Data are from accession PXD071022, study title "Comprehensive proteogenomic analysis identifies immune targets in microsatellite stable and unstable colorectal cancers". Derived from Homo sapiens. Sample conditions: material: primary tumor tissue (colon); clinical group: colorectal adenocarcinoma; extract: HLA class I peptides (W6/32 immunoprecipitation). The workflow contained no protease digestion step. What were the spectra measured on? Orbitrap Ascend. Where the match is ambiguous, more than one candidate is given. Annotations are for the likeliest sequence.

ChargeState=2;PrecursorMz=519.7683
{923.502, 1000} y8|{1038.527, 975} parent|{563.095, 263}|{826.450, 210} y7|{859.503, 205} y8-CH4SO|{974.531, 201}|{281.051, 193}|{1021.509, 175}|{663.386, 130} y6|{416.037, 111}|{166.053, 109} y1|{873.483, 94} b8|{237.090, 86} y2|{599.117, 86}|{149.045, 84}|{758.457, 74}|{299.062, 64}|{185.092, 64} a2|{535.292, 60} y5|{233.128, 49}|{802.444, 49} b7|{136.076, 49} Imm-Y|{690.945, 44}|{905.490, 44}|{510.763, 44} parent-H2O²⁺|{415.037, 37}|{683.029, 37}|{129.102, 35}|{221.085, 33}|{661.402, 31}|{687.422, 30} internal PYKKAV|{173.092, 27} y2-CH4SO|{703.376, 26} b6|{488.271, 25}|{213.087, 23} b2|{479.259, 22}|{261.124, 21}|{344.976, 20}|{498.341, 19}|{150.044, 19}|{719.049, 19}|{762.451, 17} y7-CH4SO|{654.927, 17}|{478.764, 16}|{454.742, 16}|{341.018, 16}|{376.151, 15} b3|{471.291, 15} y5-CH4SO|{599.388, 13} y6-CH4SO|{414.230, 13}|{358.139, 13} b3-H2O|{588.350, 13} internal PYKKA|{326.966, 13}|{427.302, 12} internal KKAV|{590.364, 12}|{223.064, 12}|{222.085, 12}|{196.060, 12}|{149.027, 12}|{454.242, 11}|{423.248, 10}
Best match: DPYKKAVAM[Oxidation]
Certainty: 99%
PTMs: oxidation on M9; Share of listed intensity explained: 64%; Protein match: RNA-binding protein 14 (RBM14, Q96PK6); Position in protein: 590-598; Taxon: Homo sapiens; Order not shown by the fragments: K5-A6